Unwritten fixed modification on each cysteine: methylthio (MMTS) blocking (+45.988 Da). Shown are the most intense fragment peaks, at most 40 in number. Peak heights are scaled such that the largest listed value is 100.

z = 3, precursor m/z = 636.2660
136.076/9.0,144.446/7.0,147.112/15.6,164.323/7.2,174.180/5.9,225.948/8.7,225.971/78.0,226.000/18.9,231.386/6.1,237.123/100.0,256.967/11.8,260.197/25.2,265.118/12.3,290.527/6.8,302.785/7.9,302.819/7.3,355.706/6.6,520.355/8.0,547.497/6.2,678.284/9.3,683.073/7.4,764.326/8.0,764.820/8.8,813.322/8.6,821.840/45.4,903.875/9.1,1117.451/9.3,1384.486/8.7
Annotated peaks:
147.112: y1 +K
260.197: y2 +I
1117.451: y9
678.284: y11^2+ +TH
764.326: y13^2+ +AT
821.840: y14^2+ +D
265.118: b2 +TY
813.322: y14-NH3^2+
237.123: a2
136.076: imm Y
Proposed sequence: TYDATTHFETTCDDIK - probable, 90%
Mods: only the fixed ones
Bonds covered: 6 of 15
Source protein: Rab GDP dissociation inhibitor beta (GDI2, P50395)
Species: Homo sapiens

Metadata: The sample is from Homo sapiens. Sample details: strain: HEK293T; material: whole-cell lysate; extract: none (whole-cell digest); pool: Control-PEROXO and HA-PEROXO cells combined, high pH fractionated. The enzyme used for digestion was trypsin. MS/MS acquired on Q Exactive HF-X.